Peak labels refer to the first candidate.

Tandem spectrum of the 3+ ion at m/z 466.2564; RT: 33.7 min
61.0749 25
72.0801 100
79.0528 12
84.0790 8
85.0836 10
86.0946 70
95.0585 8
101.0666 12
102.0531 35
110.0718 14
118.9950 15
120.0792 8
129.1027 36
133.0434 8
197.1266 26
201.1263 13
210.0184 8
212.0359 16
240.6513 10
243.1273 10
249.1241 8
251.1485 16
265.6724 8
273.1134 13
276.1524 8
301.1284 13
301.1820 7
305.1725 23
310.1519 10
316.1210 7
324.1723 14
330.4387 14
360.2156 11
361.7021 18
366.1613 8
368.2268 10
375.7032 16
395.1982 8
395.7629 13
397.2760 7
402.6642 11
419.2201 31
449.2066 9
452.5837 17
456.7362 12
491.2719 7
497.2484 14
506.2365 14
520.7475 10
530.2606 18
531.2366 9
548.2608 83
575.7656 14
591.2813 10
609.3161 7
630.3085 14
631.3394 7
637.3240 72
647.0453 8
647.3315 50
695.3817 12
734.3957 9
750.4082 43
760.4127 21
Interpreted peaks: 419.2201 y4 | 548.2608 y5 | 647.3315 y6 | 324.1723 y6++ | 760.4127 y7 | 251.1485 b2 | 637.3240 b6 | 750.4082 b7 | 375.7032 b7++ | 129.1027 y1-H2O | 531.2366 y5-NH3 | 630.3085 y6-NH3 | 395.1982 int HGTV | 72.0801 imm V | 84.0790 imm K-NH3 | 86.0946 imm L/I | 102.0531 imm E | 110.0718 imm H
Candidate: LHGTVELVESGQK
Probability correct: 0.90
Mods: none
Precursor mass error: +8.3 ppm
Intensity explained: 54%
Bonds covered: 5 of 12
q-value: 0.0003
Neutral mass: 1395.747 Da
Order not shown by the fragments: L1-H2, G3-E6, S10-K13

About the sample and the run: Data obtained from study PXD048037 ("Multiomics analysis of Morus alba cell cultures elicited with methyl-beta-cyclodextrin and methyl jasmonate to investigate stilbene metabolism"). Sampled organism(s): Morus alba. Lyophilized cells washed, phenol protein extraction, methanol/ammonium acetate precipitation, trypsin digestion, C18 cleanup; Agilent 1290 UHPLC with AdvanceBio Peptide mapping column, 3-40% ACN gradient, 6550 iFunnel Q-TOF, Auto MS/MS top 20, label-free. Conditions of this sample: material: suspension culture cells; extract: total protein, phenol extraction, tryptic digest. Protease: trypsin. Which instrument and fragmentation? 6550 iFunnel Q-TOF LC/MS and CID.